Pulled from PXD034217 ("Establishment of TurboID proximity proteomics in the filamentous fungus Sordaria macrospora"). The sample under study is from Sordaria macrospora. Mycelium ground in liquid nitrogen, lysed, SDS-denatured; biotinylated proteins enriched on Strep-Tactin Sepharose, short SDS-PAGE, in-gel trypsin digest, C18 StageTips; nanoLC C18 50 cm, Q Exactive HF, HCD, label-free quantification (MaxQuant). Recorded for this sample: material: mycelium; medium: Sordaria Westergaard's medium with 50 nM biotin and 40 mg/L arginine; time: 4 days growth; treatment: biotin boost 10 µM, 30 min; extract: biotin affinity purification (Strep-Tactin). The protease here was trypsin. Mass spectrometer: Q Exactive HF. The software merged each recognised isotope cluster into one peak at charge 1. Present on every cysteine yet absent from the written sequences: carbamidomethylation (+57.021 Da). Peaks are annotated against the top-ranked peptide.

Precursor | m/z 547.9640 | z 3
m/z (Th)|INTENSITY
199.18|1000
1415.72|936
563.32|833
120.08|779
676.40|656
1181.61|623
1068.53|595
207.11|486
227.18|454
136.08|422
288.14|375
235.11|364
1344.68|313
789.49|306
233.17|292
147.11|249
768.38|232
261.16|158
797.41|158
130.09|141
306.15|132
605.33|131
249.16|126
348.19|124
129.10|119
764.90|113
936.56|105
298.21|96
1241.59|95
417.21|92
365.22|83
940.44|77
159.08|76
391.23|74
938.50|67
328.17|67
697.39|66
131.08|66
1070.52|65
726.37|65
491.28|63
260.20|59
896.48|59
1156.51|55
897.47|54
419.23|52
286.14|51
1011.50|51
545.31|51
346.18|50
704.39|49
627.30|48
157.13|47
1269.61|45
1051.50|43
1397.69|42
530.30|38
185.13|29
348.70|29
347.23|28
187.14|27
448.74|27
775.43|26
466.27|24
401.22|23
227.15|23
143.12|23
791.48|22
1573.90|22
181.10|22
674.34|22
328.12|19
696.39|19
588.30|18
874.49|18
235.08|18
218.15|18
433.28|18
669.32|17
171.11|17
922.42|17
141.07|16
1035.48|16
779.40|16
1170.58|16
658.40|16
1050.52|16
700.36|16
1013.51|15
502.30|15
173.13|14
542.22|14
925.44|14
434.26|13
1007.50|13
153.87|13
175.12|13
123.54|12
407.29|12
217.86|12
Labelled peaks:
m/z 147.11: y1 +K
m/z 260.20: y2 +I
m/z 347.23: y3 +S
m/z 434.26: y4 +S
m/z 491.28: y5 +G
m/z 605.33: y6 +N
m/z 704.39: y7 +V
m/z 775.43: y8 +A
m/z 874.49: y9 +V
m/z 1011.50: y10 +D(na)
m/z 1068.53: y11 +G
m/z 1181.61: y12 +L
m/z 1344.68: y13 +Y
m/z 1415.72: y14 +A
m/z 764.90: y15^2 +L
m/z 227.18: b2 +LL
m/z 298.21: b3 +A
m/z 768.38: b7
m/z 938.50: b9 +VA
m/z 129.10: y1-H2O
m/z 130.09: y1-NH3
m/z 588.30: y6-NH3
m/z 1050.52: y11-H2O
m/z 1051.50: y11-NH3
m/z 1397.69: y14-H2O
m/z 199.18: a2
m/z 143.12: internal LG-CO
m/z 157.13: internal LA-CO
m/z 171.11: internal LG
m/z 185.13: internal LA
m/z 207.11: internal AY-CO
m/z 235.11: internal AY
m/z 348.19: internal LAY
m/z 136.08: imm Y
Shortlist: {"LLAYLGDVAVNGSSIK and a sodium ion in place of a proton (+21.982 Da), position not fixed by the fragments": "fairly confident"}
From protein: Pyruvate carboxylase (SMACR_05967, A0A8S8ZUM7); Protein's organism: Sordaria macrospora